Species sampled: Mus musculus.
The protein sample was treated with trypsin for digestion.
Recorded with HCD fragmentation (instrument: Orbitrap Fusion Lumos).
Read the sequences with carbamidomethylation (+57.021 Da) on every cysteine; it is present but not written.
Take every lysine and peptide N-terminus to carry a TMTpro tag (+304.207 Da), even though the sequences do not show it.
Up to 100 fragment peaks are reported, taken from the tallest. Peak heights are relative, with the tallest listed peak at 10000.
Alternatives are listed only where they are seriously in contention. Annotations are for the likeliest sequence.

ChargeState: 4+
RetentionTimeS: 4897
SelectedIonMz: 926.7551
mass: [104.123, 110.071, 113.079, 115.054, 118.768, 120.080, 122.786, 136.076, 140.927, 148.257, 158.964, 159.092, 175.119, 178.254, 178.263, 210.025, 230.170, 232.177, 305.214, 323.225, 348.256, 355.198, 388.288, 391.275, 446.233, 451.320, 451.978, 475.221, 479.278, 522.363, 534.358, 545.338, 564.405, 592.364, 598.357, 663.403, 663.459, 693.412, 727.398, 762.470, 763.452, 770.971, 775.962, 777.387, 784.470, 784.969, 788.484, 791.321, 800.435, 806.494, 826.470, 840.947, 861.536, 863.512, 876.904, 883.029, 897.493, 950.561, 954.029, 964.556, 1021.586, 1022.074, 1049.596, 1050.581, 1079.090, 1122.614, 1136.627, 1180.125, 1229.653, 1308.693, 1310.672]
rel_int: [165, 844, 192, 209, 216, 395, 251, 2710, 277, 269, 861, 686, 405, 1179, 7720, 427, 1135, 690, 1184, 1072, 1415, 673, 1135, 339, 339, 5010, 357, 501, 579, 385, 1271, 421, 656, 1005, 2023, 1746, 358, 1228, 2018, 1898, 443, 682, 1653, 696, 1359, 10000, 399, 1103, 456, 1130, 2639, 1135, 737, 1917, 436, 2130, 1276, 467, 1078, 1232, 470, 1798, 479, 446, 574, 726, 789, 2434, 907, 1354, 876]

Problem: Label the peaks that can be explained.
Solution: 451.32 (y1), 598.36 (y2), 727.40 (y3), 826.47 (y4), 479.28 (b2), 592.36 (b3), 693.41 (b4), 806.49 (b5), 863.51 (b6), 1049.60 (b7), 1136.63 (b8), 784.97 (b9++), 883.03 (b11++), 964.56 (b12++), 1022.07 (b13++), 1050.58 (b14++), 1079.09 (b15++), 1122.61 (b16++), 1180.13 (b17++), 1229.65 (b18++), 1308.69 (b20++), 534.36 (y2-CH4SO), 663.40 (y3-CH4SO), 355.20 (y3-H2O++), 762.47 (y4-CH4SO), 861.54 (y5-CH4SO), 788.48 (b5-H2O), 775.96 (b9-H2O++), 475.22 (int PVYD), 136.08 (immonium Y), 159.09 (immonium W), 305.21 (whole tag)

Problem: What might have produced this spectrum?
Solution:
1) SSITLGWSKPVYDGGSDVTGYVVEM[+15.9949]K (prob. 90%)

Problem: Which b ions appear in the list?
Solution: b2, b3, b4, b5, b6, b7, b8, b9, b11, b12, b13, b14, b15, b16, b17, b18 and b20.